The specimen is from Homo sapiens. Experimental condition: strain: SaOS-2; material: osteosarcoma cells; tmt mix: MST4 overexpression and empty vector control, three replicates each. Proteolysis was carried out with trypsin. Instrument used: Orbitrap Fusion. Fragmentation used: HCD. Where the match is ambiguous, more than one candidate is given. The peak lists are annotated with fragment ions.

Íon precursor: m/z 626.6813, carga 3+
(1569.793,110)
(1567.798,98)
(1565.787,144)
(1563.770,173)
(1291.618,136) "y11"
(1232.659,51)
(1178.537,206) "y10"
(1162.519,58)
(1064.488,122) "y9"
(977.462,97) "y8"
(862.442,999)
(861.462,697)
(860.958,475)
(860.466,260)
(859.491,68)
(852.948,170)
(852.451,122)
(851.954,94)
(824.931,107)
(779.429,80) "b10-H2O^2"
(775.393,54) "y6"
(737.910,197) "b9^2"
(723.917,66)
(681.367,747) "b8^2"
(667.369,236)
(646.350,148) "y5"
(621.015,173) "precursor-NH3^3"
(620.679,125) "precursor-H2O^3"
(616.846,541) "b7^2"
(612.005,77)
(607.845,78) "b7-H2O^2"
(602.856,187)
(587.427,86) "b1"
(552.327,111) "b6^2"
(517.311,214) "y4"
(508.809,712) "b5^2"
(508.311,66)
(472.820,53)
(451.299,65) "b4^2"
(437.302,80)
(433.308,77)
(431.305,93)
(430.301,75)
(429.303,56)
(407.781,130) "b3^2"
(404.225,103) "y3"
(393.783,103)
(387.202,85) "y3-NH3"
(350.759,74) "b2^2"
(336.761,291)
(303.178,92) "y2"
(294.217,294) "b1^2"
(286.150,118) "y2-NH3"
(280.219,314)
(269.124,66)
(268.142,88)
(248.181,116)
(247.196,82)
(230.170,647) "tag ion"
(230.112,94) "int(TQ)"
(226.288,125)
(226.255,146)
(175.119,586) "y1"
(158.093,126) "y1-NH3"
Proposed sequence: [+229.1629]-K[+229.1629]INSDSEELTQR
Confidence: 0.99
Modifications: a TMT 6/10/11-plex tag on the N-terminus and a TMT 6/10/11-plex tag on K1 | Elemental formula: C73[13C]8H138N20[15N]2O28 | Calculated monoisotopic mass: 1877.0260 Da | Precursor mass error: -2.1 ppm | Matched intensity: 51% | Cleavages seen: 11 of 11 | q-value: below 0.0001 | Protein match: Utrophin (UTRN, P46939) | Neutral mass: 1877.022 Da